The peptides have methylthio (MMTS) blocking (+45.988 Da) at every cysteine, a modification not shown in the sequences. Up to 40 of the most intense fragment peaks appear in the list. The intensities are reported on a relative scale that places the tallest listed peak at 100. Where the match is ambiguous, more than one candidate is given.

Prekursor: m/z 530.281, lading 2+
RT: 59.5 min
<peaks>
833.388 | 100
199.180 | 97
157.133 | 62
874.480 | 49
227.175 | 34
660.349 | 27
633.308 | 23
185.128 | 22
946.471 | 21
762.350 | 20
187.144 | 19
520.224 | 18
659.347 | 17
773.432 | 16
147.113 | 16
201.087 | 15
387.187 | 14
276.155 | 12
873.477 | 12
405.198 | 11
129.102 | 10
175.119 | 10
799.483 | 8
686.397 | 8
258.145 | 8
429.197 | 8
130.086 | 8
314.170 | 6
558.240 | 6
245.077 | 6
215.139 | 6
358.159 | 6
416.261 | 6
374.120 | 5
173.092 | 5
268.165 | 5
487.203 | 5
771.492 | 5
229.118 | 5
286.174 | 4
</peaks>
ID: LLAELDEEK, firm, 99%
Elemental formula: C46H78N10O18
Calculated mass: 1058.5496 Da
Matched intensity: 62%
Bond coverage: 8 of 8
Measured neutral mass: 1058.547 Da
Residues the ladder does not order: none
Matched peaks:
- 129.102: y1-H2O
- 130.086: y1-NH3
- 147.113: y1
- 173.092: int AE-CO
- 199.180: a2
- 201.087: int AE
- 227.175: b2
- 229.118: int LD
- 245.077: int DE
- 258.145: y2-H2O
- 276.155: y2
- 314.170: int LAE
- 358.159: int ELD
- 374.120: int DEE
- 387.187: y3-H2O
- 405.198: y3
- 429.197: int AELD
- 487.203: int ELDE
- 520.224: y4
- 633.308: y5
- 762.350: y6
- 833.388: y7
- 946.471: y8
Probably mixed in: AITLNEIQR (2+, m/z 529.30): y1 175.119, b2 185.128, b3 286.174, y3 416.261, y5 659.347, y7 873.477

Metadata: Species sampled: Marchantia polymorpha. The digesting enzyme was trypsin. Peptides were fragmented with HCD and the spectra were recorded on Orbitrap Exploris 480.